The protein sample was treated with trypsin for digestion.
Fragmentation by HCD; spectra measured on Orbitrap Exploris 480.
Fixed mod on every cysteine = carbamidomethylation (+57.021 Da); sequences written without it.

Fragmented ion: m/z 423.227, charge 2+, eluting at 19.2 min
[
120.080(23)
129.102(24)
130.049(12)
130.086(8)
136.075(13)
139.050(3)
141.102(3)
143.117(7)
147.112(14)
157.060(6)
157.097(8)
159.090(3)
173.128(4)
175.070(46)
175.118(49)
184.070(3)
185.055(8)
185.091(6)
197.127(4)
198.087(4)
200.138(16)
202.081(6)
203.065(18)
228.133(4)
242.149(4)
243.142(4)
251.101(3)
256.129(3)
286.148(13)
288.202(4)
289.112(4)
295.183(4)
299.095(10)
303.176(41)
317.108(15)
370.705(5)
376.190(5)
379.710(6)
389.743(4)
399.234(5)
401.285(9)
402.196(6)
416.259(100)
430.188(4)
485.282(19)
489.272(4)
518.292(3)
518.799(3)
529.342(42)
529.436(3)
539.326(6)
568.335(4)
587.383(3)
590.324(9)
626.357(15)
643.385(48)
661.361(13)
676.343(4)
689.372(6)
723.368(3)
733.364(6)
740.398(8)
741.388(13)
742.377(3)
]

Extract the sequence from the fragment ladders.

The precursor ion at m/z 423.227 carries charge 2+, so its neutral mass is 844.439 Da.

Beginning at water plus a proton (19.018), read the y ions from the C-terminus:
y1 175.118: +156.100 = R
y2 303.176: +128.058 = Q
y3 416.259: +113.083 = L/I
y4 529.342: +113.083 = L/I
y5 643.385: +114.043 = N
What is left from the last y ion to MH+: 202.06 = a gap, perhaps A + M, or D + S

The b series goes from the N-terminus, and its starting value is a proton (1.007):
b2 203.065: +202.058 = a gap, perhaps A + M, or D + S
b3 317.108: +114.043 = N
b4 430.188: +113.080 = L/I
Whole peptide (MH+, less water) minus the last b ion: 397.25 = a gap of unknown composition

These singly charged ions give only part of the sequence: [202.058]NLLQR. Any L could be I.

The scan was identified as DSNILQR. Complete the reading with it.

202.058 = DS (calculated 202.059)
Its calculated mass is 844.440 Da, and the precursor gives 844.439.

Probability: 98%
Fragment assignments:
- y1, 175.12
- y2, 303.18
- y3, 416.26
- y4, 529.34
- y5, 643.39
- b2, 203.07
- b3, 317.11
- b4, 430.19
- y2-NH3, 286.15
- y3-NH3, 399.23
- y5-NH3, 626.36
- b2-H2O, 185.06
- b3-H2O, 299.10
- a2, 175.07
- a3, 289.11
- a4, 402.20
- int(SN-H2O), 184.07
- int(NI-CO), 200.14
- int(SN), 202.08
- int(NI), 228.13
- int(LQ), 242.15